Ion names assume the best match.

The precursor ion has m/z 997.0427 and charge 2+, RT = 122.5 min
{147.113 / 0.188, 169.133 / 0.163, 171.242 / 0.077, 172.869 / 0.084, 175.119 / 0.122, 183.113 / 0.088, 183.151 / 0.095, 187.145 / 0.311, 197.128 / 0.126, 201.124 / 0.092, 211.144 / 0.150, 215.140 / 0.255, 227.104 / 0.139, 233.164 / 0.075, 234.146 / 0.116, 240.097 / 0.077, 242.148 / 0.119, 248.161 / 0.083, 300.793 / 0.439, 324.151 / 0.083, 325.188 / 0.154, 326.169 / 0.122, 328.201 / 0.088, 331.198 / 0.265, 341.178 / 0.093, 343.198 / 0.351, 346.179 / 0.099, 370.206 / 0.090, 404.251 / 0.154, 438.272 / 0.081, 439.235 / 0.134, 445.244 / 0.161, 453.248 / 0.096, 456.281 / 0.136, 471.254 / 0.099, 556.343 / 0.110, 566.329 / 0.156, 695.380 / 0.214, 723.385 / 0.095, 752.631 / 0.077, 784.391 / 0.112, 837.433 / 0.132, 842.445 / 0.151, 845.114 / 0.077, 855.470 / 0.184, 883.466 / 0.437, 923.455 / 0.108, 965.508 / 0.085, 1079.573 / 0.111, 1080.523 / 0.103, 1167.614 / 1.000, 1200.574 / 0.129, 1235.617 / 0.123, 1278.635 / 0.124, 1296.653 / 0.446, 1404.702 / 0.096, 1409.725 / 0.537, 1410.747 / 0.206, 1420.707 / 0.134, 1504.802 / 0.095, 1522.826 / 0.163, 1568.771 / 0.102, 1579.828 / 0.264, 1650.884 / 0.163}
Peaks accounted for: 147.11: y1 +K | 234.15: y2 +S | 331.20: y3 +P | 445.24: y4 +N | 695.38: y6 +HL | 842.45: y7 +F | 1167.61: y10 +PEV | 1296.65: y11 +E | 1409.73: y12 +L | 1522.83: y13 +L | 1579.83: y14 +G | 1650.88: y15 +A | 215.14: b2 +TL | 343.20: b3 +Q | 471.25: b5 +AG | 1278.64: y11-H2O | 1504.80: y13-H2O | 197.13: b2-H2O | 325.19: b3-H2O | 326.17: b3-NH3 | 453.25: b5-H2O | 566.33: b6-H2O | 187.15: a2 | 227.10: internal-EP | 242.15: internal-LQ | 370.21: internal-LQAG | 723.39: internal-PEVFHL
Leading candidate: TLQAGLLEPEVFHLNPSK
Confidence in the match: 0.99
Modified residues: none
Explained intensity: 56%
Bonds covered: 13 of 17
Protein match: Carnitine O-palmitoyltransferase 2, mitochondrial (Cpt2, P18886)
Protein's organism: Rattus norvegicus

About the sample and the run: Species sampled: Rattus norvegicus. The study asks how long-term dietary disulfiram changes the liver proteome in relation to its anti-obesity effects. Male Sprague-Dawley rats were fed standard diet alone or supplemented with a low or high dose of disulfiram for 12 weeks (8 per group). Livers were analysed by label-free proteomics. The sample: strain: Sprague-Dawley; material: liver; treatment: none (standard diet alone); dose: 0 mg/kg body weight; medium: standard diet; time: 12 weeks. Digested with trypsin. MS/MS on Q Exactive, fragmentation by HCD.